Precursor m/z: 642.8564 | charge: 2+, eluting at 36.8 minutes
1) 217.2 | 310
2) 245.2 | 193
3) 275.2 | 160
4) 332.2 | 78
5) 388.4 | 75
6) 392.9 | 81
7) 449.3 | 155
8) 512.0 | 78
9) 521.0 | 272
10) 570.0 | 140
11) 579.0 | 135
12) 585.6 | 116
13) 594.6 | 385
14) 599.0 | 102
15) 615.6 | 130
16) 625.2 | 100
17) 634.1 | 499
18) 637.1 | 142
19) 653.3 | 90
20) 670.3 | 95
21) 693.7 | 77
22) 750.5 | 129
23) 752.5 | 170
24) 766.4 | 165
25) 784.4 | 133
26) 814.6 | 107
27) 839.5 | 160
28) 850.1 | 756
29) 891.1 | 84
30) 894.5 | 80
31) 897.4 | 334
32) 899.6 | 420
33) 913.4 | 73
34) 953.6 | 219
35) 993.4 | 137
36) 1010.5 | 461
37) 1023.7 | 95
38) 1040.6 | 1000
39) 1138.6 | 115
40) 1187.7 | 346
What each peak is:
275.2  y2 +KK
388.4  y3 +L
615.6  y5 +NL
752.5  y6 +H
839.5  y7 +S
953.6  y8 +N
1040.6  y9 +S
521.0  y9(2+)
1187.7  y10 +F
594.6  y10(2+)
245.2  b2 +PF
332.2  b3 +S
670.3  b6 +NSH
784.4  b7 +N
392.9  b7(2+)
897.4  b8 +L
449.3  b8(2+)
1010.5  b9 +L
1138.6  b10 +K
570.0  b10(2+)
1023.7  y9-NH3
512.0  y9-H2O(2+)
653.3  b6-NH3
766.4  b7-H2O
993.4  b9-NH3
217.2  a2
634.1  precursor-H2O(2+)
Peptide: PFSNSHNLLKK (firm, 99%)
PTMs: none
Elemental formula: C58H93N17O16
Calculated monoisotopic mass: 1283.6986 Da
Error: -0.3 ppm
Bonds covered: 10 of 10
From protein: creatine kinase (CKB, A0A6J0V223)
Position in protein: 2-12
Species: Pogona vitticeps

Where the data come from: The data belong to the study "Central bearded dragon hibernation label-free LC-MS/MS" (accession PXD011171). The sample was sourced from Pogona vitticeps. The protease here was trypsin. Recorded on Orbitrap Fusion Lumos. Fragment masses are of low resolution, good to about 0.5 m/z.